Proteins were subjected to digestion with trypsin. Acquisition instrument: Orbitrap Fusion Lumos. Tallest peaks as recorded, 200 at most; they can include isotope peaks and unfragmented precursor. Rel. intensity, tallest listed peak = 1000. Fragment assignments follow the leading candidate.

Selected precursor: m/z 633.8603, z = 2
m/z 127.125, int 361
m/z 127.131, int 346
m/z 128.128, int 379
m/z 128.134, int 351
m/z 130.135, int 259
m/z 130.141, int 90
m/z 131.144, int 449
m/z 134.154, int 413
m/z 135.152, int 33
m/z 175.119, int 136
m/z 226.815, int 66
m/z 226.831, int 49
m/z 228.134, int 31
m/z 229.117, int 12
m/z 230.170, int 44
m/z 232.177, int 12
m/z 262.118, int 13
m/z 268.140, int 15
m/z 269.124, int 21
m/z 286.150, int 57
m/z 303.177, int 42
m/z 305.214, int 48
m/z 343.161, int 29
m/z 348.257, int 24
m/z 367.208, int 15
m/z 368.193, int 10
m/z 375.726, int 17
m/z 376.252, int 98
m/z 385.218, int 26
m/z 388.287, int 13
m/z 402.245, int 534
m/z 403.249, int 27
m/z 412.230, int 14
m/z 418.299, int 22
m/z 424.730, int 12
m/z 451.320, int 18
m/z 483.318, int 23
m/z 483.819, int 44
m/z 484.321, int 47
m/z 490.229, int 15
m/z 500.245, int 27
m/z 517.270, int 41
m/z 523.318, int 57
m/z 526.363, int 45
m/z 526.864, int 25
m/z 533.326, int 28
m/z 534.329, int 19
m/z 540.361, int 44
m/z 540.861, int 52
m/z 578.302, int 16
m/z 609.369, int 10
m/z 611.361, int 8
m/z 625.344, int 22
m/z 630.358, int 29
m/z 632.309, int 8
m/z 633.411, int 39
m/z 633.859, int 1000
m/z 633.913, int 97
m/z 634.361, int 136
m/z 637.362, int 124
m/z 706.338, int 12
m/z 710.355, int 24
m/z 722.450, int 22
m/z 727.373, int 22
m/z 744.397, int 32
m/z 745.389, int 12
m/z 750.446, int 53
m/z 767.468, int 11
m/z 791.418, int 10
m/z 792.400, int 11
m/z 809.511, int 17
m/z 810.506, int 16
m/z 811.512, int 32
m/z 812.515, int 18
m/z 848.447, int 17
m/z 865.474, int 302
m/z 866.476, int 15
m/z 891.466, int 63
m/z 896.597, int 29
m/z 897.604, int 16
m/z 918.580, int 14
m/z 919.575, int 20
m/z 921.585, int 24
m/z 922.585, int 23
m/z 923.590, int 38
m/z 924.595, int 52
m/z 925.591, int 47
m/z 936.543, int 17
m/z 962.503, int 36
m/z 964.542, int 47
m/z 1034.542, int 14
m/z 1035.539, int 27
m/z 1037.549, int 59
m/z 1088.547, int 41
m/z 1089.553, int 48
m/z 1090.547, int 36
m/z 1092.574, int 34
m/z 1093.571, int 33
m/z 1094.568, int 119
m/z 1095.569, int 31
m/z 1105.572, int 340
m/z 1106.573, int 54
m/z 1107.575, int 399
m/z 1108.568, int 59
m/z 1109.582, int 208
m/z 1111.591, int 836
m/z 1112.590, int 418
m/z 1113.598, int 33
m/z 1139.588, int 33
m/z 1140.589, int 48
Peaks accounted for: y1 175.119, y2 303.177, y3 402.245, y4 517.270, y5 630.358, y6 744.397, y7 891.466, b1 376.252, b2 523.318, b3 637.362, b4 750.446, b5 865.474, b6 964.542, y2-NH3 286.150, y3-NH3 385.218, y4-NH3 500.245, y6-NH3 727.373, b5-NH3 848.447, a1 348.257, a3 609.369, a4 722.450, a6 936.543, precursor-NH3(2+) 625.344, precursor(2+) 633.859, int NLD 343.161, int FNLD 490.229, cleaved tag 305.214, tag reporter 127.125, tag reporter 127.131, tag reporter 128.128, tag reporter 128.134, tag reporter 130.135, tag reporter 130.141, tag reporter 131.144, tag reporter 134.154, tag reporter 135.152, y3 iso1 403.249, precursor(2+) iso1 634.361, b5 iso1 866.476
Peptide matches:
* (+304.21)-AFNLDVQR [confident, 99%]
Formula: C50[13C]7H92N14[15N]2O16
Matched intensity: 58%
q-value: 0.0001
Neutral mass: 1265.706 Da
Order not shown by the fragments: none